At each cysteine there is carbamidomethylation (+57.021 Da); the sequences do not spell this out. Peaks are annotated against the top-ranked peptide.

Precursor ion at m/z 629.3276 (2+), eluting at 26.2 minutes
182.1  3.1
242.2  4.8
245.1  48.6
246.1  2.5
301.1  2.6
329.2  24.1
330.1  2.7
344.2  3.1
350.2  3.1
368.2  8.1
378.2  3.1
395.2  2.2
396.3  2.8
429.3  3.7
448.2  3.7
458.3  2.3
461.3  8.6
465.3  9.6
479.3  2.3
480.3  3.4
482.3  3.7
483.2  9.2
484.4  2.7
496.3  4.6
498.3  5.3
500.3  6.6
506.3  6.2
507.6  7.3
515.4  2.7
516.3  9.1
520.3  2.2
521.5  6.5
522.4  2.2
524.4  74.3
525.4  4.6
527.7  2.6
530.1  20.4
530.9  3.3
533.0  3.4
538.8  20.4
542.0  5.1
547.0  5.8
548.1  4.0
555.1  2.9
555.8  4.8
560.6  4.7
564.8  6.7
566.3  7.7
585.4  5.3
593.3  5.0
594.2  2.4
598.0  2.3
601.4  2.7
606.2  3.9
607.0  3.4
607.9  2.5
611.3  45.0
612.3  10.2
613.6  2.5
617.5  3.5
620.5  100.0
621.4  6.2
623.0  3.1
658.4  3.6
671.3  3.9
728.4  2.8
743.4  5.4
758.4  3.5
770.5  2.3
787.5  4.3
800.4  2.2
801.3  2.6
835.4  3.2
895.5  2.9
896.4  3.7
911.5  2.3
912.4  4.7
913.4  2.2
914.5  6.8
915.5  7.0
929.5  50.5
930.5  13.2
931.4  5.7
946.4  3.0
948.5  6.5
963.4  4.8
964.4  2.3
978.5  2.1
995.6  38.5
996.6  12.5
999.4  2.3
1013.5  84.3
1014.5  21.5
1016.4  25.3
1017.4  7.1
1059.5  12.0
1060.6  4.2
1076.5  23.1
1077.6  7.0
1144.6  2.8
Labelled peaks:
m/z 245.1: y_2 +PE
m/z 344.2: y_3 +V
m/z 530.1: y_4 +W
m/z 658.4: y_5 +K
m/z 787.5: y_6 +E
m/z 915.5: y_7 +K
m/z 728.4: b_6
m/z 914.5: b_7 +W
m/z 1013.5: b_8 +V
m/z 896.4: b_7-H2O
m/z 995.6: b_8-H2O
m/z 620.5: precursor-H2O^2
m/z 530.9: y_4 M+1
m/z 996.6: b_8-H2O M+1
Proposed peptides:
* ENVKEKWVPE (99%)
Modifications: none; Monoisotopic mass: 1256.6401 Da; Mass error: +0.4 ppm; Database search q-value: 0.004; Precursor neutral mass: 1256.641 Da; Specificity: one end was not made by the enzyme

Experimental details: Sample species: Homo sapiens. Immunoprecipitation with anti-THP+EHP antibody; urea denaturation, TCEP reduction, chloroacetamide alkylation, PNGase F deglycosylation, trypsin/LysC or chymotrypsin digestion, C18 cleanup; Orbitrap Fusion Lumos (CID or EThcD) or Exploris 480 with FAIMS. Recorded for this sample: method: Orbitrap Fusion Lumos, chymotrypsin digest, CID. Cleaved with chymotrypsin. Fragmented by CID. MS2 resolution: low (0.5 m/z tolerance).